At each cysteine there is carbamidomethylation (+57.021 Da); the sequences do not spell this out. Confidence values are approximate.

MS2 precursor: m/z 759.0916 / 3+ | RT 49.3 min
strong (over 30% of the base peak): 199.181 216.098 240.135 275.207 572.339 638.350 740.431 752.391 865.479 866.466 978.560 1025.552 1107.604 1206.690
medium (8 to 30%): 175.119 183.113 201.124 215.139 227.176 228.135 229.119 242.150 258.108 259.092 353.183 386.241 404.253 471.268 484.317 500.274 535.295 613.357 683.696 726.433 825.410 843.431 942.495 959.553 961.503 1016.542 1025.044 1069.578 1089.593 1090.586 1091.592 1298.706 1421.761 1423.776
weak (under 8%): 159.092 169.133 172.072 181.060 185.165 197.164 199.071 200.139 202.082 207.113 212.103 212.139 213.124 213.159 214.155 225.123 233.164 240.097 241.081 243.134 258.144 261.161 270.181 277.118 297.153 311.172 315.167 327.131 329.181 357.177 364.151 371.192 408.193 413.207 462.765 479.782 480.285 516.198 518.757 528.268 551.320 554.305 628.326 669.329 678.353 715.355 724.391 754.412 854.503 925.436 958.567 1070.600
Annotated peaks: y2 (275.21); y3 (404.25); y4 (551.32); y5 (638.35); y6 (752.39); y7 (865.48); y8 (978.56); y9 (1107.60); y9^2+ (554.31); y10 (1206.69); y12 (1421.76); y17^2+ (1025.04); y17^3+ (683.70); b2 (227.18); b4 (484.32); b5 (613.36); b6 (726.43); b7 (854.50); b8^2+ (471.27); b9 (1069.58); b9^2+ (535.30); y3-H2O (386.24); y9-H2O (1089.59); y9-NH3 (1090.59); y17-NH3^2+ (1016.54); b3-H2O^2+ (169.13); a2 (199.18); internal QV-CO (200.14); internal VE-CO (201.12); internal NS (202.08); internal LQ-CO (214.16); internal EL-CO (215.14); internal QS (216.10); internal EL-H2O (225.12); internal QV (228.14); internal VE (229.12); internal KE-H2O (240.14); internal EE-H2O (241.08); internal LQ (242.15); internal EL (243.13); internal KE (258.14); internal EE (259.09); internal FE (277.12); internal SQV-H2O (297.15); internal LQS-H2O (311.17); internal SQV (315.17); internal LQS (329.18); internal ELQ-H2O (353.18); internal QVE (357.18); internal SFE (364.15); internal ELQ (371.19); internal IKEE (500.27); y9-NH3 iso1 (1091.59)
ID: LIKEELQSQVELLNSFEKK (0.99)
PTMs: none | Formula: C102H171N25O33 | Theoretical neutral mass: 2274.2471 Da | Bond coverage: 15 of 18 | Measured neutral mass: 2274.253 Da | Residues whose order the peaks leave open: K3-E4

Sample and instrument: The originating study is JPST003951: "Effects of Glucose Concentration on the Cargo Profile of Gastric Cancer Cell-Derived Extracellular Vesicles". The sample analysed here came from Mus musculus. Conditions of this sample: strain: GAN-KP gastric cancer cells; material: extracellular vesicles from conditioned medium. Proteins were subjected to digestion with trypsin. What were the spectra measured on? Q Exactive.